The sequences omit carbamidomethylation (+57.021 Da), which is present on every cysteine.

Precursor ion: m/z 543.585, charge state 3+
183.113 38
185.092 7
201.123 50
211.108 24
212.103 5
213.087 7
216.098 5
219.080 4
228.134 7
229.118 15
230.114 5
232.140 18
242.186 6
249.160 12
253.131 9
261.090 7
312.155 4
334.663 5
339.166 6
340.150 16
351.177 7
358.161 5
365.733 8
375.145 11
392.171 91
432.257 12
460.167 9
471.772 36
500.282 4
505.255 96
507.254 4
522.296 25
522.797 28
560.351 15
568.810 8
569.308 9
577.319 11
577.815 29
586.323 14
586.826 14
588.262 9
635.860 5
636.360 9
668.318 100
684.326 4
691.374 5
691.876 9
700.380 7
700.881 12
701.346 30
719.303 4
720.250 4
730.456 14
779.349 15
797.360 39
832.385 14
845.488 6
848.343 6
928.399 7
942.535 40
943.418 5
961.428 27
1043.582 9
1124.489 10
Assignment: IKTNEDMEYLCGR
Assignment confidence: 99%
PTMs: only the fixed ones | Calculated mass: 1627.7334 Da | Share of listed intensity explained: 49% | Backbone bonds with an ion: 8 of 12 | Protein: Mitochondrial respiratory chain complexes assembly protein rca1-like protein (CTHT_0029080, G0S820) | Species: Chaetomium thermophilum | Residues the ladder does not order: I1-K2, T3-E5, G12-R13
Annotation:
183.113 38 ?
185.092 7 ?
201.123 50 ?
211.108 24 ?
212.103 5 ?
213.087 7 ?
216.098 5 internal-TN
219.080 4 ?
228.134 7 ?
229.118 15 ?
230.114 5 ?
232.140 18 y2
242.186 6 b2
249.160 12 ?
253.131 9 y4^2+
261.090 7 internal-ME
312.155 4 ?
334.663 5 y5^2+
339.166 6 ?
340.150 16 ?
351.177 7 b6^2+
358.161 5 ?
365.733 8 ?
375.145 11 y3-NH3
392.171 91 y3
432.257 12 ?
460.167 9 internal-TNED
471.772 36 ?
500.282 4 ?
505.255 96 y4
507.254 4 ?
522.296 25 ?
522.797 28 ?
560.351 15 ?
568.810 8 ?
569.308 9 ?
577.319 11 ?
577.815 29 ?
586.323 14 b5
586.826 14 ?
588.262 9 ?
635.860 5 ?
636.360 9 ?
668.318 100 y5
684.326 4 b6-NH3
691.374 5 ?
691.876 9 ?
700.380 7 ?
700.881 12 ?
701.346 30 b6
719.303 4 b12-NH3^2+
720.250 4 ?
730.456 14 ?
779.349 15 y6-H2O
797.360 39 y6
832.385 14 b7
845.488 6 ?
848.343 6 ?
928.399 7 y7
942.535 40 ?
943.418 5 b8-H2O
961.428 27 b8
1043.582 9 ?
1124.489 10 b9

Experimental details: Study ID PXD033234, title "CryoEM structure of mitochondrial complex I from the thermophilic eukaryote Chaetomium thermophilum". Organism: Thermochaetoides thermophila. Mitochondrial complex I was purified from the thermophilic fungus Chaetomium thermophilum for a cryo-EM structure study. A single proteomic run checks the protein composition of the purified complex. The proteins underwent trypsin digestion. Acquisition: HCD on Orbitrap Fusion Lumos.